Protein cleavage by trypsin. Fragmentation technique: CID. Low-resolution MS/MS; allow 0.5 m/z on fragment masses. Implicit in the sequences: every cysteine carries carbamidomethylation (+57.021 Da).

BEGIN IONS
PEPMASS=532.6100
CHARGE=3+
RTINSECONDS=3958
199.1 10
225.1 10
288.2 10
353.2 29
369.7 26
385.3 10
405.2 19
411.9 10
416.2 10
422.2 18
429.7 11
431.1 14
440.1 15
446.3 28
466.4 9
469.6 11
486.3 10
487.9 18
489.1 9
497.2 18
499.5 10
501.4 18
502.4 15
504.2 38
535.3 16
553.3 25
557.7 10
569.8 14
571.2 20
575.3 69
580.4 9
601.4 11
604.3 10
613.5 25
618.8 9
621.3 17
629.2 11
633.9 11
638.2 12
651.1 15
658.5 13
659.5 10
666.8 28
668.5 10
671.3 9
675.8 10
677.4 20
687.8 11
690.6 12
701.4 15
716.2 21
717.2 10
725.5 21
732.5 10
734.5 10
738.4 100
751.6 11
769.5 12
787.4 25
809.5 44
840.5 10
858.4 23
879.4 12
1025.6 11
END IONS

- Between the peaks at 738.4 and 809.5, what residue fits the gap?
  A residue mass of 71.0, that of alanine (A), matches the observed gap of 71.1.

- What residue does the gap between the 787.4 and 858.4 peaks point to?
  The observed gap, 71.0, agrees with the residue mass of alanine (A), 71.0.

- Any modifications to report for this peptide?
  Nope.

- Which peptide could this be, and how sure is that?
  1. ELQSISEAYESLVK (almost certain)

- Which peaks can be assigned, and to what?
  446.3 y4; 575.3 y5; 738.4 y6; 809.5 y7; 405.2 y7++; 1025.6 y9; 569.8 y10++; 613.5 y11++; 677.4 y12++; 571.2 b5; 787.4 b7; 858.4 b8; 429.7 b8++; 675.8 b12++; 353.2 b3-H2O; 553.3 b5-H2O; 840.5 b8-H2O

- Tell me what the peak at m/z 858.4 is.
  Assignment for m/z 858.4: b8, i.e. the first 8 residues (ELQSISEA), charge 1+.

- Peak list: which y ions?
  y4, y5, y6, y7, y9, y10, y11 and y12.